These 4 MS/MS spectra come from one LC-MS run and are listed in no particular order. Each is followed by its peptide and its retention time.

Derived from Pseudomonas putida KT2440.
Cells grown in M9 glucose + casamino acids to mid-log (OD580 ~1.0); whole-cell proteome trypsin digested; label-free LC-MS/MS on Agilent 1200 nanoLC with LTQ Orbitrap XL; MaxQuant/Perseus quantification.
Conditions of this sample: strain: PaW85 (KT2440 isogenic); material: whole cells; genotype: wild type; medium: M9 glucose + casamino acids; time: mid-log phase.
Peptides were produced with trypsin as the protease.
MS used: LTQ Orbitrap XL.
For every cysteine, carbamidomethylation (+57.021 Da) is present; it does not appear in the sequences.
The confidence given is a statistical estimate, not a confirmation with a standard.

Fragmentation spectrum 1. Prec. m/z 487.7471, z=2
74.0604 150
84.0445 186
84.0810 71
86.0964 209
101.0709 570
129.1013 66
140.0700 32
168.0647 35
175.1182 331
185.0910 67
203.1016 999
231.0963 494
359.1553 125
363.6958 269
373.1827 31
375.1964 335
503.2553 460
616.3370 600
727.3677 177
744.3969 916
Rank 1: TEQLQAER (prob. 99%)
Fragment matches: a2 = 203.10; y6 = 744.40; y5 = 616.34; immonium Q = 101.07; b2 = 231.10; y4 = 503.26; y3 = 375.20; y1 = 175.12; y6-H2O²⁺ = 363.70; immonium L/I = 86.10; immonium E-H2O = 84.04; y6-NH3 = 727.37; a1 = 74.06; b3 = 359.16
RT (min): 37.2

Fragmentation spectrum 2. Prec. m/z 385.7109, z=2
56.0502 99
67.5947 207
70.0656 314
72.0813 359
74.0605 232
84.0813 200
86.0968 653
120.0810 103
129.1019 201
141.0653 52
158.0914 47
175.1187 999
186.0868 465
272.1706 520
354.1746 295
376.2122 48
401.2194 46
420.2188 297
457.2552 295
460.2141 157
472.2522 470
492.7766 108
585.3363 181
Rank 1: ANIAEPR (prob. 99%)
Fragment matches: y1 = 175.12; immonium L/I = 86.10; y2 = 272.17; y4 = 472.25; b2 = 186.09; immonium P = 70.07; y5 = 585.34; a2 = 158.09; y3 = 401.22
RT (min): 38.1

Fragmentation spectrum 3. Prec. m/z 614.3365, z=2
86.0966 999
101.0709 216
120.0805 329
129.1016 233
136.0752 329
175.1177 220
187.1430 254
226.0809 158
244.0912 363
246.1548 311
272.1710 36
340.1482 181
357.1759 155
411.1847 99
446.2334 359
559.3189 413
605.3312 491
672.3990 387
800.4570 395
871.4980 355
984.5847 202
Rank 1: QDLAQLIAEAR (prob. 99%)
Fragment matches: immonium L/I = 86.10; parent-H2O²⁺ = 605.33; y5 = 559.32; y7 = 800.46; y6 = 672.40; b2 = 244.09; y4 = 446.23; y8 = 871.50; y2 = 246.15; y1 = 175.12; a1 = 101.07; y9 = 984.58; b3-NH3 = 340.15; b2-H2O = 226.08; b3 = 357.18; b4-NH3 = 411.18
RT (min): 183.5

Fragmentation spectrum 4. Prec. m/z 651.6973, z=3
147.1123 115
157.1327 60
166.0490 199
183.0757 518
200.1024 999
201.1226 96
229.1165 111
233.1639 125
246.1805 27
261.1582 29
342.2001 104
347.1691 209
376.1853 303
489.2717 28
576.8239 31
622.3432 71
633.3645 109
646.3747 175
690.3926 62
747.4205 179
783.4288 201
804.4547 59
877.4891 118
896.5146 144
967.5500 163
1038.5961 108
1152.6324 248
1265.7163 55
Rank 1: AQFLDLLNAALHGETLVK (prob. 99%)
Fragment matches: b2 = 200.10; b2-NH3 = 183.08; int(FLD) = 376.19; y11 = 1152.63; b3 = 347.17; y7 = 783.43; y14²⁺ = 747.42; y6 = 646.37; y9 = 967.55; y8 = 896.51; int(FL-CO) = 233.16; y16²⁺ = 877.49; y1 = 147.11; int(LD) = 229.12; y12²⁺ = 633.36; y10 = 1038.60; int(LDL) = 342.20; int(LD-CO) = 201.12; y12 = 1265.72; y11²⁺ = 576.82; int(FL) = 261.16; int(FLDL) = 489.27; y2 = 246.18
RT (min): 258.6